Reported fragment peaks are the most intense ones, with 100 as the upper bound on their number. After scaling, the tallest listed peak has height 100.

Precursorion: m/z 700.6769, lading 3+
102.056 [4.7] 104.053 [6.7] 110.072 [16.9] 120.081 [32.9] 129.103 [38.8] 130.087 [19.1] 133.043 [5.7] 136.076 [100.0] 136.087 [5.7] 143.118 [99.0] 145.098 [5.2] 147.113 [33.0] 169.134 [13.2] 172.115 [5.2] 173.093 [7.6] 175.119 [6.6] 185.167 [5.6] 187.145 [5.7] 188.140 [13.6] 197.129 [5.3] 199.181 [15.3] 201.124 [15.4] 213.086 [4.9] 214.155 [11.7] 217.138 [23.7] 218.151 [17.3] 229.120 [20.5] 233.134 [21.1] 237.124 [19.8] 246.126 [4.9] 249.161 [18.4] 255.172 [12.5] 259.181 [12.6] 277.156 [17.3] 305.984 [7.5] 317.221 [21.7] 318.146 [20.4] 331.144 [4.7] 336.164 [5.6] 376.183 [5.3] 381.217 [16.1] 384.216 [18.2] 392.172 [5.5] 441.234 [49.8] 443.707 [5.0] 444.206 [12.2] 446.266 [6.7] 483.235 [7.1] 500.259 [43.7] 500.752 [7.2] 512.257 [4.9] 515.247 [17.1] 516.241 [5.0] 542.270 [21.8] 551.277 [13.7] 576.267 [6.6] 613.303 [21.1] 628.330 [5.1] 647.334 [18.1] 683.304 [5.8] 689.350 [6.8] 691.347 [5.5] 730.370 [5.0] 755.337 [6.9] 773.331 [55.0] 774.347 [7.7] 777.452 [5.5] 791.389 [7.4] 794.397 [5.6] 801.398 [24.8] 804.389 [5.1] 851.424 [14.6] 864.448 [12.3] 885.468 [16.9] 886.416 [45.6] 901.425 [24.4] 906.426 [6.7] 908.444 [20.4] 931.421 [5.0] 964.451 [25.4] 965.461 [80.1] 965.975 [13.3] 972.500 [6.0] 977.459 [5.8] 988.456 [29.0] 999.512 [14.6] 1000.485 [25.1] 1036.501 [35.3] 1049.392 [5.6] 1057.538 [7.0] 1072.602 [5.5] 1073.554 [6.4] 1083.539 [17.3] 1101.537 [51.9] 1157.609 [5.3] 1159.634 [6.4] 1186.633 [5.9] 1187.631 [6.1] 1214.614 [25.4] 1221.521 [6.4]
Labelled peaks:
147.113  y1 +K
218.151  y2 +A
381.217  y3 +Y
512.257  y4 +M
613.303  y5 +T
773.331  y6 +C[+57.0215]
886.416  y7 +I
443.707  y7^2
999.512  y8 +I
500.259  y8^2
965.461  y16^2
331.144  b2 +[+57.0215]-LC[+57.0215]
1000.485  b8
500.752  b8^2
1101.537  b9 +T
551.277  b9^2
1214.614  b10 +I
977.459  b16^2
129.103  y1-18
130.087  y1-17
201.124  y2-17
1083.539  b9-18
542.270  b9-18^2
851.424  b14-18^2
143.118  a1
972.500  a8
1186.633  a10
102.056  Imm-E
104.053  Imm-M
133.043  Imm-C(cam)
136.076  Imm-Y
1187.631  a10 M+1
Matches:
1. [+57.0215]-LC[+57.0215]VRPTSETIIC[+57.0215]TMYAK | favoured
Observed mass: 2099.009 Da

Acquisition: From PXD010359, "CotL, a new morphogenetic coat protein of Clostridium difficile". organism=Clostridioides difficile 630. Sample conditions: strain: 630; material: spores; extract: total spore proteins, urea 8 M. Protein cleavage by trypsin. Instrument: Q Exactive HF; fragmentation: HCD.